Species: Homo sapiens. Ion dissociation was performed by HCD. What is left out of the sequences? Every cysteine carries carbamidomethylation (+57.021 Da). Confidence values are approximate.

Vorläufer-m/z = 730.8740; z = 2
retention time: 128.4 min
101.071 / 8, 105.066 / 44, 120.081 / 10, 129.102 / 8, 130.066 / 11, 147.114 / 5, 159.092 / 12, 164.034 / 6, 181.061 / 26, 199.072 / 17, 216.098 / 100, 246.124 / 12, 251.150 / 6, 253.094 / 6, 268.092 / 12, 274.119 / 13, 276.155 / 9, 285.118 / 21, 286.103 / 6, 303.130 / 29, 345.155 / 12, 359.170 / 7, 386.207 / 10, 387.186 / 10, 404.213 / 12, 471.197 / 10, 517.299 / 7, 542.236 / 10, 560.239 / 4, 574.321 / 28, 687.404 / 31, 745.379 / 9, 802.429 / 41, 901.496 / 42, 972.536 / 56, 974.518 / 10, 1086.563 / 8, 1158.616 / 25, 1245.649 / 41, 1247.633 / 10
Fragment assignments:
147.114  y1 +K
276.155  y2 +E
404.213  y3 +Q
517.299  y4 +L
574.321  y5 +G
687.404  y6 +L
802.429  y7 +D
901.496  y8 +V
972.536  y9 +A
1158.616  y10 +W
1245.649  y11 +S
216.098  b2 +SQ
303.130  b3 +S
129.102  y1-H2O
386.207  y3-H2O
387.186  y3-NH3
199.072  b2-NH3
285.118  b3-H2O
286.103  b3-NH3
471.197  b4-H2O
542.236  b5-H2O
246.124  int. SW-CO
274.119  int. SW
345.155  int. SWA
101.071  imm Q
159.092  imm W
Leading candidate: SQSWAVDLGLQEK - near certain
Monoisotopic mass: 1459.7307 Da
Matched intensity: 77%
Cleavages seen: 11 of 12